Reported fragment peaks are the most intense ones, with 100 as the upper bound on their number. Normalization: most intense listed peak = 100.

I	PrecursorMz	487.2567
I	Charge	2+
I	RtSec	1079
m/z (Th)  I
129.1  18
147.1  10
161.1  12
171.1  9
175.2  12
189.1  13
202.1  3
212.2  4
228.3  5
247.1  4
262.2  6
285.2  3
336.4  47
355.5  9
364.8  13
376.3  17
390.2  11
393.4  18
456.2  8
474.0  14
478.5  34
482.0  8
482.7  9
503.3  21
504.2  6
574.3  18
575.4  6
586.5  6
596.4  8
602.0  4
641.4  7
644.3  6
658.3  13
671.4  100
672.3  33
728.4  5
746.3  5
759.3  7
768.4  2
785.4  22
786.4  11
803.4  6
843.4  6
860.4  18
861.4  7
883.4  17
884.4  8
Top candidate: TSNPALQSR
Certainty: 99%
Also possible: nothing close
Modifications: none
Precursor error: -0.0 ppm
Matched intensity: 61%
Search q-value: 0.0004
Taxon: Mus musculus
Precursor neutral mass: 972.499 Da
Order not shown by the fragments: T1-S2
Peak assignments:
ion	m/z
a2	161.1
b2-H2O	171.1
y1	175.2
b2	189.1
y2	262.2
b3-H2O	285.2
y6^2+	336.4
y3	390.2
y7^2+	393.4
precursor-H2O^2+	478.5
y4	503.3
y4 isotope	504.2
y5	574.3
y5 isotope	575.4
y6	671.4
y6 isotope	672.3
y7-NH3	768.4
y7	785.4
y7 isotope	786.4

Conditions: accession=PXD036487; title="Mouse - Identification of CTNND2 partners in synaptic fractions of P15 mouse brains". This sample is of Mus musculus origin. The study seeks binding partners of the synaptic protein CTNND2 (delta-catenin) in developing synapses. Synaptic membrane fractions from postnatal day 15 mouse brains were immunoprecipitated with an anti-CTNND2 antibody or control rabbit IgG, and the bound proteins were identified by LC-MS/MS. Experimental condition: strain: Swiss; material: brain synaptic membrane fraction; time: postnatal day 15. The peptides result from digestion with trypsin. Instrument = Orbitrap Fusion; fragmentation = HCD. Fragment tolerance: 0.5 m/z.